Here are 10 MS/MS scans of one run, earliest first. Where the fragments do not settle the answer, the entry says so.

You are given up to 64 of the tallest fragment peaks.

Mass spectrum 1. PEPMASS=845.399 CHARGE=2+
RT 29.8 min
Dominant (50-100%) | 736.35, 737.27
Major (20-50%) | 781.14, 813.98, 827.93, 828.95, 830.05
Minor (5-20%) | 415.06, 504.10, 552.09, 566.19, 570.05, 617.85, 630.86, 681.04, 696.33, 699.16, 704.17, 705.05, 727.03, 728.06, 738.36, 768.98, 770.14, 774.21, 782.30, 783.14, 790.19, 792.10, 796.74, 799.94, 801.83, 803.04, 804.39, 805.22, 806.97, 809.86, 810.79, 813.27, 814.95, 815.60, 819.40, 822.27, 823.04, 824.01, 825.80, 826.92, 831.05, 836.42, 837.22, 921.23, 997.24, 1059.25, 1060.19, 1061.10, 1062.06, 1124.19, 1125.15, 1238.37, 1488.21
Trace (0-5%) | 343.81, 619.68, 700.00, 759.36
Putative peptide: no reliable match
Observed mass: 1688.783 Da

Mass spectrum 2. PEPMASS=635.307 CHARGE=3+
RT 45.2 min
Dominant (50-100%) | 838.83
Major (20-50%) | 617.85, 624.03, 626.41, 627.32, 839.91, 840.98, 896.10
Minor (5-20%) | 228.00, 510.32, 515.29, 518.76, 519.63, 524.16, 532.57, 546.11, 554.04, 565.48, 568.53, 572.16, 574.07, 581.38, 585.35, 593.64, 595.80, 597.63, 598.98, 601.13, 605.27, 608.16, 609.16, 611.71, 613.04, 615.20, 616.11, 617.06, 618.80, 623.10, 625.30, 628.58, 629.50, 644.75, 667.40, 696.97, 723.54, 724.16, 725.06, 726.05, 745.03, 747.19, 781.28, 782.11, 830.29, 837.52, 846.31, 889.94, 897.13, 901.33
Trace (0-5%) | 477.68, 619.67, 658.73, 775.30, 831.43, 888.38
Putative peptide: LNDDGTVHVLN(deam)ETFSGGK (likely, 80%) or anything else (long shot, 20%)
Observed mass: 1902.899 Da
Explained peaks:
m/z 595.80: y11(2+)
m/z 644.75: y12(2+) +V
m/z 724.16: y14(2+) +GT
m/z 781.28: y15(2+) +D
m/z 838.83: y16(2+) +D
m/z 896.10: y17(2+) +N
m/z 228.00: b2 +LN
m/z 515.29: b5 +DDG

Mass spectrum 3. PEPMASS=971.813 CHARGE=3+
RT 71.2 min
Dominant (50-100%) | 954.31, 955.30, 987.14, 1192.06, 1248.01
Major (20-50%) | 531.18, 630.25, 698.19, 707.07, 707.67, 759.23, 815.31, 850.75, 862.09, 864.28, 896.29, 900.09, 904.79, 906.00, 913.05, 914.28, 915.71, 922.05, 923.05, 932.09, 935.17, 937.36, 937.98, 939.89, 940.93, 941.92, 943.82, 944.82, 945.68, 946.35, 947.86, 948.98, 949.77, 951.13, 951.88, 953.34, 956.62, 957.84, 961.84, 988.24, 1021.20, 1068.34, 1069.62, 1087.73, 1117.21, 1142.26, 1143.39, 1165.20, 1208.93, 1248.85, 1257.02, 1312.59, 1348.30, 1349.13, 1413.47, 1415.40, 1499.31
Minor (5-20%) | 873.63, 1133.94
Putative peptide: ELEGIHYEIQATDPTEVDLEVLQDR isolated at M+1 (near certain, 98%)
Theoretical neutral mass: 2911.4087 Da | Intensity explained: 22% | Observed mass: 2912.417 Da (M+1 peak)
Explained peaks:
m/z 531.18: y4
m/z 630.25: y5 +V
m/z 759.23: y6 +E
m/z 707.67: y12(2+)
m/z 815.31: y14(2+) +TD
m/z 850.75: y15(2+) +A
m/z 914.28: b16(2+)
m/z 1021.20: b18(2+) +VD
m/z 1142.26: b20(2+) +LE
m/z 1192.06: b21(2+) +V
m/z 1248.01: b22(2+) +L
m/z 1312.59: b23(2+) +Q

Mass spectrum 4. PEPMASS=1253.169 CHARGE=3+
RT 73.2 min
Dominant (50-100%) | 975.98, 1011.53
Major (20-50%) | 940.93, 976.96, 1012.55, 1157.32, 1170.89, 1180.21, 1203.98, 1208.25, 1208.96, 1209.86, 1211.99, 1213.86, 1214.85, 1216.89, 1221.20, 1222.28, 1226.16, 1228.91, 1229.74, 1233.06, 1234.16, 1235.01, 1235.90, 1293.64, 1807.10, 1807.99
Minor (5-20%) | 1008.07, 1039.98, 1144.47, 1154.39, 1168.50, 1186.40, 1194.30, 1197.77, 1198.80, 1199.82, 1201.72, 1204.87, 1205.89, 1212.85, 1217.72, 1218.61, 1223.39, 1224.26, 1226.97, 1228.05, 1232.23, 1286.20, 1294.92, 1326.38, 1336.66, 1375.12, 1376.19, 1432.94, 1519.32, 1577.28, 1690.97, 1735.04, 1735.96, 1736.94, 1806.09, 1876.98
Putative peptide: LEDHVADEAAEKVEDDLAAGNDDYYDGDDGGDDGW isolated at M+1 (very likely, 90%)
Theoretical neutral mass: 3755.4779 Da | Intensity explained: 21% | Observed mass: 3756.485 Da (M+1 peak)
Explained peaks:
m/z 975.98: b18(2+)
m/z 1011.53: b19(2+) +A
m/z 1039.98: b20(2+) +G
m/z 1211.99: b23(2+) +NDD
m/z 1293.64: b24(2+) +Y
m/z 1375.12: b25(2+) +Y
m/z 1432.94: b26(2+) +D
m/z 1690.97: b32(2+)
m/z 1154.39: b22(2+) or y11-17

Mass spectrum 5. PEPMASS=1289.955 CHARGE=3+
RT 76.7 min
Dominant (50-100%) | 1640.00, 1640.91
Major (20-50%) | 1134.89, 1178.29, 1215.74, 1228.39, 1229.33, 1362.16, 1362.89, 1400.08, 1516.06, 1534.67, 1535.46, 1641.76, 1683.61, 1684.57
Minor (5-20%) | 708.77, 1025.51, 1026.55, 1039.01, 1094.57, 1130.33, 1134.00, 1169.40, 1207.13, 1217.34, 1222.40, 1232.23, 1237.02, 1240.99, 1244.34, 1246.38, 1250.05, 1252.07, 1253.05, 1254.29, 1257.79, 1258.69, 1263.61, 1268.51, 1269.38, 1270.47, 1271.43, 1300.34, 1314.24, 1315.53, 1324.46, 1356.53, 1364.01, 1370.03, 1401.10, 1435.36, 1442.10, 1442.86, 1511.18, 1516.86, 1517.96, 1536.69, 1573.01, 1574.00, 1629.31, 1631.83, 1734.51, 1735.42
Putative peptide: FVFSGANIM(ox)C(cam)PGLTSPGGALDEEVEAERPVAIMAEGK isolated at M+2 (very likely, 85%) or anything else (long shot, 15%)
Theoretical neutral mass: 3864.8372 Da | Intensity explained: 21% | Observed mass: 3866.843 Da (M+2 peak)
Explained peaks:
m/z 1271.43: y12
m/z 1134.89: y22(2+)
m/z 1178.29: y23(2+) +S
m/z 1228.39: y24(2+) +T
m/z 1362.16: y27(2+) +PGL
m/z 1442.10: y28(2+) +C(cam)
m/z 1516.06: y29(2+) +M(ox)
m/z 1629.31: y31(2+) +NI
m/z 1222.40: b11-18
m/z 1324.46: b26-18(2+)

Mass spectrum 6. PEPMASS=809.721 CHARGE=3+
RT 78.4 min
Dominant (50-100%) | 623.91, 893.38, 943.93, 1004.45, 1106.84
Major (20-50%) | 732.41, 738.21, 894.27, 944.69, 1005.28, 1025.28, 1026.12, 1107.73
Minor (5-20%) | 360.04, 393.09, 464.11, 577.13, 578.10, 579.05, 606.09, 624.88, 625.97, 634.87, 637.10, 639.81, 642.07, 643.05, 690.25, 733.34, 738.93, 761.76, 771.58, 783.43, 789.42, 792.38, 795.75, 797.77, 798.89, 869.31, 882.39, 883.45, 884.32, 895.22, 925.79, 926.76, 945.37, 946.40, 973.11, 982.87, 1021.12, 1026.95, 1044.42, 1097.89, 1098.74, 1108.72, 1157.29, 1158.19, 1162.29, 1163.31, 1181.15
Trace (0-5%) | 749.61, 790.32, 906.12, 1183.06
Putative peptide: LTYYTPEYQPQDTDILAAFR plus a sodium ion in place of a proton (+21.982 Da), site not determined (very likely, 90%)
Observed mass: 2426.141 Da
Explained peaks:
m/z 393.09: y3 +AFR
m/z 464.11: y4 +A
m/z 577.13: y5 +L
m/z 690.25: y6 +I
m/z 623.91: y11(2+)
m/z 893.38: y15(2+)
m/z 943.93: y16(2+) +T
m/z 1025.28: y17(2+) +Y
m/z 1106.84: y18(2+) +Y
m/z 1157.29: y19(2+) +T
m/z 642.07: b5
m/z 869.31: b14(2+)
m/z 925.79: b15(2+) +I
m/z 360.04: b3-18
m/z 1163.31: b9-18
m/z 578.10: y5 isotope

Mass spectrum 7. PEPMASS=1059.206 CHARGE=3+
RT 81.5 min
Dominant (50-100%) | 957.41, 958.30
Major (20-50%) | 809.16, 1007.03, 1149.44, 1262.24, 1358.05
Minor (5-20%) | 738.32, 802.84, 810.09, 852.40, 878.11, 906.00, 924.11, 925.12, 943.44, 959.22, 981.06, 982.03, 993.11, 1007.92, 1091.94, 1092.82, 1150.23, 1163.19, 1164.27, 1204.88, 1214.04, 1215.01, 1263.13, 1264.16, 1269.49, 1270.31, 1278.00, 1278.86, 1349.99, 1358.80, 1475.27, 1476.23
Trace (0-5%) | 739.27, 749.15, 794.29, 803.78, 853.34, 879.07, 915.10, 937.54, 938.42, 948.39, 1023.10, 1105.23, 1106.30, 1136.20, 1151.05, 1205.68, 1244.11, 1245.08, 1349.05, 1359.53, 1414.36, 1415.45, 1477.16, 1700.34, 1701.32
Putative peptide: YAIIC(cam)QEN(deam)GLVPIVEPEILVDGPHDIDR (near certain, 98%)
Theoretical neutral mass: 3174.5907 Da | Intensity explained: 43% | Observed mass: 3174.596 Da
Explained peaks:
m/z 809.16: y7
m/z 738.32: y13(2+)
m/z 802.84: y14(2+) +E
m/z 852.40: y15(2+) +V
m/z 957.41: y17(2+) +PI
m/z 1007.03: y18(2+) +V
m/z 1091.94: y20(2+) +GL
m/z 1149.44: y21(2+) +N(deam)
m/z 1214.04: y22(2+) +E
m/z 1358.05: y24(2+) +C(cam)Q
m/z 906.00: y24(3+)
m/z 1359.53: b12
m/z 1269.49: y23-18(2+) or y23-17(2+)
m/z 810.09: y7 isotope

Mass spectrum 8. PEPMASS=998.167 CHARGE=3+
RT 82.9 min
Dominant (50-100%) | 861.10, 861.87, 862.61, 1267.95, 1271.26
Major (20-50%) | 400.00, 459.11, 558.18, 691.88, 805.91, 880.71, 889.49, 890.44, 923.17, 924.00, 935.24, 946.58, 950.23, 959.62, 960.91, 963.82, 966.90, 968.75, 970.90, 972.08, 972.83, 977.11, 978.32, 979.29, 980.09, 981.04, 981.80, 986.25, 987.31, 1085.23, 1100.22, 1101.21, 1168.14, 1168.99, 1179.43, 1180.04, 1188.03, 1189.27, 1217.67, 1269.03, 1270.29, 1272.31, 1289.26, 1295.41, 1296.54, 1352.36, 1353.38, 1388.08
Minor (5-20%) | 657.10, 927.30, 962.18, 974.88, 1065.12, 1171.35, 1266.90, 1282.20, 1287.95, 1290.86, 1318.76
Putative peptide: no peptide assigned
Observed mass: 2991.479 Da

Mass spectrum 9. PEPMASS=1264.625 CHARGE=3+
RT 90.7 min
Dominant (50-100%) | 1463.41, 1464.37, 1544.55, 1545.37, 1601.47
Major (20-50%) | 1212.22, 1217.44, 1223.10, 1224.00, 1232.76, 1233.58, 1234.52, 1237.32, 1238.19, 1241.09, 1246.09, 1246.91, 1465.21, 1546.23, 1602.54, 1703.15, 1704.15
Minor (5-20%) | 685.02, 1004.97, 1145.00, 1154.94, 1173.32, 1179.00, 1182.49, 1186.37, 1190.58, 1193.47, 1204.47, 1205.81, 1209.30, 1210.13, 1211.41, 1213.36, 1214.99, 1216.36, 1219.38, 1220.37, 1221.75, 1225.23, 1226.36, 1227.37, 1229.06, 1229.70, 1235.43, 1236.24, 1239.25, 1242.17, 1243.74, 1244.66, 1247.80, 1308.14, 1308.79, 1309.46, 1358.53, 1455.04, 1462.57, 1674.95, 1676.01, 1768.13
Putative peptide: ASVGAGFIYPLVGTMSTMPGLPTRPC(cam)FYDIDLDTK isolated at M+1 (very likely, 85%) or anything else (long shot, 15%)
Theoretical neutral mass: 3789.8456 Da | Intensity explained: 23% | Observed mass: 3790.853 Da (M+1 peak)
Explained peaks:
m/z 1004.97: y17(2+)
m/z 1229.70: y21(2+)
m/z 1308.79: y23(2+) +GT
m/z 1358.53: y24(2+) +V
m/z 1463.41: y26(2+) +PL
m/z 1601.47: y28(2+) +IY
m/z 1674.95: y29(2+) +F
m/z 1179.00: y32(3+) +GAG
m/z 1232.76: b13
m/z 1544.55: b29(2+)

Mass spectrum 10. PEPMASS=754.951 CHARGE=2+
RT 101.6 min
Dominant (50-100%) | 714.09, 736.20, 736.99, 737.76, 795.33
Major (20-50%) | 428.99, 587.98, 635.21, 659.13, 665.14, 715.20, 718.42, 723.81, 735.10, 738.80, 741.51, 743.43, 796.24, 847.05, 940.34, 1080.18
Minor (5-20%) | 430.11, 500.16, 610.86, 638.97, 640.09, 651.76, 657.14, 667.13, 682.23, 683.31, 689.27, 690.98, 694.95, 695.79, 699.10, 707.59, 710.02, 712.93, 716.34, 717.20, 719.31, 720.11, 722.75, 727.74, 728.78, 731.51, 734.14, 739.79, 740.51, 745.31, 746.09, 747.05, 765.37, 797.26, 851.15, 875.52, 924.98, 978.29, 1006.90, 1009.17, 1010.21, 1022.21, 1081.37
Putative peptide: no peptide assigned
Observed mass: 1507.887 Da

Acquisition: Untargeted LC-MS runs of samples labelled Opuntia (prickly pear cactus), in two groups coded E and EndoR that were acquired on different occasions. Digestion of the proteins employed trypsin. Fragmentation | CID. MS2 resolution: low (0.5 m/z tolerance).